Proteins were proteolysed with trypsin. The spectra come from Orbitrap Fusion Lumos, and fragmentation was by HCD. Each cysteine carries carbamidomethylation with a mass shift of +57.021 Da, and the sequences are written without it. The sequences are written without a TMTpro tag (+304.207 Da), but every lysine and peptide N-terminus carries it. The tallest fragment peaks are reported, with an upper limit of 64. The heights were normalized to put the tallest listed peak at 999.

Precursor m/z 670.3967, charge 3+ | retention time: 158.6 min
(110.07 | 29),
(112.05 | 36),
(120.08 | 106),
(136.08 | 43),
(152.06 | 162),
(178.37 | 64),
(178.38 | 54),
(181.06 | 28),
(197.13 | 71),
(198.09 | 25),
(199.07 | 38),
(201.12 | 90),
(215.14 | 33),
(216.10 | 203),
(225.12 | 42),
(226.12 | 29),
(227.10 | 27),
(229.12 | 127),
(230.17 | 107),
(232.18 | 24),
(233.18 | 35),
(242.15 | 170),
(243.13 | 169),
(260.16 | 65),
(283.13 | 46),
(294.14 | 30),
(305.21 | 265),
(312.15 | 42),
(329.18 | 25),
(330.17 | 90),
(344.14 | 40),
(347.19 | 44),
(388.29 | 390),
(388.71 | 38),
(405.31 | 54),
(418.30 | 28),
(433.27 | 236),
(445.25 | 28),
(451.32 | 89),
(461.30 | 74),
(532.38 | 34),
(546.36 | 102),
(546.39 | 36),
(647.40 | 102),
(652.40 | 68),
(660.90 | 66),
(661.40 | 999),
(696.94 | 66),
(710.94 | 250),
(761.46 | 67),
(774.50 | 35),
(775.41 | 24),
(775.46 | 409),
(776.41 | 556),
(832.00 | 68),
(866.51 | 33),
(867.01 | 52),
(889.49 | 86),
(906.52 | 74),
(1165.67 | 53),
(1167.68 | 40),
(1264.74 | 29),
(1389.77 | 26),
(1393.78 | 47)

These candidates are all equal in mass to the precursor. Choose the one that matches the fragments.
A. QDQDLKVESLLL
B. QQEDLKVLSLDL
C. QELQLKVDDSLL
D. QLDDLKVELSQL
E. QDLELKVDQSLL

QLDDLKVELSQL, choice D. Matched b and y ions by option: 1 for A, 2 for B, 1 for C, 10 for D and 2 for E.

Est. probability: 99%
Annotation: y(2) (260.16) | y(3) (347.19) | b(1) (433.27) | b(2) (546.36) | b(4) (776.41) | b(5) (889.49) | b(6)^2 (661.40) | b(7)^2 (710.94) | b(8)^2 (775.46) | b(9)^2 (832.00) | y(2)-18 (242.15) | y(2)-17 (243.13) | y(3)-18 (329.18) | y(3)-17 (330.17) | b(6)-18^2 (652.40) | b(10)-18^2 (866.51) | int(SQ-18) (198.09) | int(LS) (201.12) | int(SQ) (216.10) | int(LD) (229.12) | int(LDD) (344.14) | int(KV) (532.38) | int(LK) (546.39) | int(LKVE) (774.50) | intact tag (305.21) | b(10)-18^2 M+1 (867.01)